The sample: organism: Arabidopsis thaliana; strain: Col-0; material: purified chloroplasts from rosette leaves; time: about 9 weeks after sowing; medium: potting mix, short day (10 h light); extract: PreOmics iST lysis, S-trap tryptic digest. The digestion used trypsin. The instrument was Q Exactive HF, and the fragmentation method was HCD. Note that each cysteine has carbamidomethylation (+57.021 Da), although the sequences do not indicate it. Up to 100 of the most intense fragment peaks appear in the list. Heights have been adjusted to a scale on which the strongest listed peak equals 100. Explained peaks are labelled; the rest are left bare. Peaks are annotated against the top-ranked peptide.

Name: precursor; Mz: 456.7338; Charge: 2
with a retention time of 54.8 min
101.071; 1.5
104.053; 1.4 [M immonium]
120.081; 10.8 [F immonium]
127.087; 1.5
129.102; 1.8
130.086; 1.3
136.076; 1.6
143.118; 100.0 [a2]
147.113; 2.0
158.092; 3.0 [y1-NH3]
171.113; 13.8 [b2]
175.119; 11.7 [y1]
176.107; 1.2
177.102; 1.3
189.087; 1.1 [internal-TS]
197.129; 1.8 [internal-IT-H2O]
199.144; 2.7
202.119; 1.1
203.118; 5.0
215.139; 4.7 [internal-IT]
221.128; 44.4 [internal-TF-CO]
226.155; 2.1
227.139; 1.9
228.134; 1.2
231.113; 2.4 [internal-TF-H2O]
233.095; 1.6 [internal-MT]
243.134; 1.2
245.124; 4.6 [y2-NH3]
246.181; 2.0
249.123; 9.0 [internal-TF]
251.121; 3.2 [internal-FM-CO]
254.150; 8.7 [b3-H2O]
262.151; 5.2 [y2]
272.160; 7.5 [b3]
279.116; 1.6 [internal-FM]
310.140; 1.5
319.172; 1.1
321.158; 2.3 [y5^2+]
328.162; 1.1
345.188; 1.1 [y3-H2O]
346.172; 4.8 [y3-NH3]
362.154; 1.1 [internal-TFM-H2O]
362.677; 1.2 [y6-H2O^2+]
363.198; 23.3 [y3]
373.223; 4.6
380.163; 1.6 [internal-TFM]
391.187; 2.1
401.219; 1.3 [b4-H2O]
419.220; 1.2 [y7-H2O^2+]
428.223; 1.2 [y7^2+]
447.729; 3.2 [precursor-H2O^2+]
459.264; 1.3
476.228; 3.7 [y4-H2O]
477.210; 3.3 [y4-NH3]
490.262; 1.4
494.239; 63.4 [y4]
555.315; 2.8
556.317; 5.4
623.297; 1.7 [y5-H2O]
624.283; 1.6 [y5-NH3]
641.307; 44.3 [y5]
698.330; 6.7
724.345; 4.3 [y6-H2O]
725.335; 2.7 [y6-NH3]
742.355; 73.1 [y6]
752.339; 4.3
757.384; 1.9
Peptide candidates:
1) GITFMTSR (0.99)
Modified residues: none
Monoisotopic mass: 911.4535 Da
Matched intensity: 88%
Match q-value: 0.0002
Measured neutral mass: 911.453 Da
Residues the ladder does not order: none